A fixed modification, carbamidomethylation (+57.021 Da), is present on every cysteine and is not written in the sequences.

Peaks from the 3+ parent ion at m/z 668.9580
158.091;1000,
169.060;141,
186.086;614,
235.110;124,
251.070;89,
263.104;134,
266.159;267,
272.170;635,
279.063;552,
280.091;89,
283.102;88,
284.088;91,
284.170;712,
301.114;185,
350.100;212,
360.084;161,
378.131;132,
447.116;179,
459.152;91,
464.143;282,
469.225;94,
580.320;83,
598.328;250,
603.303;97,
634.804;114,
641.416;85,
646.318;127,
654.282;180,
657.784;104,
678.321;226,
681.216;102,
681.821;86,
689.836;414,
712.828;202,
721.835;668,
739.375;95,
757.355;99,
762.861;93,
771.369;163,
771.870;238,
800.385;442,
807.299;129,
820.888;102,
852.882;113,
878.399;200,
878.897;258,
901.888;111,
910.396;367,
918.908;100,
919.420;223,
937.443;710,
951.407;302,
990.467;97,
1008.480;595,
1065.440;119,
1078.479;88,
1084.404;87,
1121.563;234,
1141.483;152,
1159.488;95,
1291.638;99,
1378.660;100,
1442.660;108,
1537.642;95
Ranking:
#1 NADM(diox)VSSM(ox)LAHSDQSVHK [high]
Calculated mass: 2003.8677 Da | Precursor error: -7.7 ppm | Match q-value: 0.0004 | Protein: Glycoside hydrolase family 92 (Fjoh_2358, A5FHD9) | Residues: 409-426 | Species: Flavobacterium johnsoniae | Measured neutral mass: 2003.852 Da | Residues the ladder does not order: N1-A2, S12-D13, Q14-V16, H17-K18
Labelled peaks:
- y2, 284.170
- y5, 598.328
- y7, 800.385
- y8, 937.443
- y8++, 469.225
- y9, 1008.480
- y10, 1121.563
- y11++, 634.804
- y12++, 678.321
- y13, 1442.660
- y13++, 721.835
- y14++, 771.369
- y15++, 852.882
- y16++, 910.396
- b2, 186.086
- b3, 301.114
- b4, 464.143
- y2-H2O, 266.159
- y5-H2O, 580.320
- y9-H2O, 990.467
- y12-CH4SO, 1291.638
- y12-CH4SO++, 646.318
- y13-CH4SO, 1378.660
- y13-CH4SO++, 689.836
- y13-H2O++, 712.828
- y14-NH3++, 762.861
- y15-CH4SO++, 820.888
- y16-CH4SO++, 878.399
- y16-NH3++, 901.888
- b2-NH3, 169.060
- b3-H2O, 283.102
- b3-NH3, 284.088
- b4-NH3, 447.116
- b11-CH4SO, 1141.483
- a2, 158.091
- internal M(diox)V-CO, 235.110
- internal DM(diox)-CO, 251.070
- internal M(diox)V, 263.104
- internal DM(diox), 279.063
- internal ADM(diox), 350.100
- internal DM(diox)V, 378.131
- y14++ 13C, 771.870
- y16-CH4SO++ 13C, 878.897

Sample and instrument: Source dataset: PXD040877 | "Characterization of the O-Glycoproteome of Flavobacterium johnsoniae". The sample material stems from Flavobacterium johnsoniae UW101. Experimental condition: strain: UW101; material: soluble fraction; extract: SDS-PAGE gel bands, trypsin digest. Proteins were subjected to digestion with trypsin. Acquisition instrument: Orbitrap Fusion Lumos.